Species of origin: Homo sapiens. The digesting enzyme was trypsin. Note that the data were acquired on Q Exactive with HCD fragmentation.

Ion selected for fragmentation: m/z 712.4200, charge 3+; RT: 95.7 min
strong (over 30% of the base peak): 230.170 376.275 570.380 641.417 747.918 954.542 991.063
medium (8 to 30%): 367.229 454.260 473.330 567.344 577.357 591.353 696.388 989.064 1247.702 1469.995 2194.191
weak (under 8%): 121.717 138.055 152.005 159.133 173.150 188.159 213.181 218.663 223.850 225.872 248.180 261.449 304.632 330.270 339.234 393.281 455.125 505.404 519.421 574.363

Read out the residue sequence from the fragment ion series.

In neutral form, the 3+ precursor at m/z 712.4200 has a mass of 2134.238 Da.

With water plus a proton (19.018) as the starting point, the y ladder from the C-terminus reads:
y1 376.275: +357.257 = K(+229.16)
y2 473.330: +97.055 = P
y3 570.380: +97.050 = P
y4 641.417: +71.037 = A
y? 954.542: +313.125 = an unassigned stretch
What is left from the last y ion to MH+: 1180.70 = an unassigned stretch

The b ions, taken from the N-terminus, build up from a proton (1.007):
b1 367.229: +366.222 = H with the terminal +229.16
b2 454.260: +87.031 = S
b3 567.344: +113.084 = L/I
b4 696.388: +129.044 = E

The complement of y 954.542 lies 485.32 from b 696.388: possibly K(+229.16) + Q (order not shown)

So far the sequence reads [TMT6plex]-HSLE{485.32}{313.125}APPK[TMT6plex], with masses in place of the unread parts. L is written for L/I.

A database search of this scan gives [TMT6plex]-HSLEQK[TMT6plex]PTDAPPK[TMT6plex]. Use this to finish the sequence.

485.32 = QK[TMT6plex] (calculated 485.316)
313.125 = PTD (calculated 313.127)
Peptide mass: 2134.235 Da (calculated).

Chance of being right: 0.99
Labelled peaks: 230.170 (intact tag) | 339.234 (a_1) | 367.229 (b_1) | 376.275 (y_1) | 454.260 (b_2) | 473.330 (y_2) | 567.344 (b_3) | 570.380 (y_3) | 591.353 (b_6++) | 641.417 (y_4) | 696.388 (b_4) | 747.918 (b_9++) | 954.542 (y_7)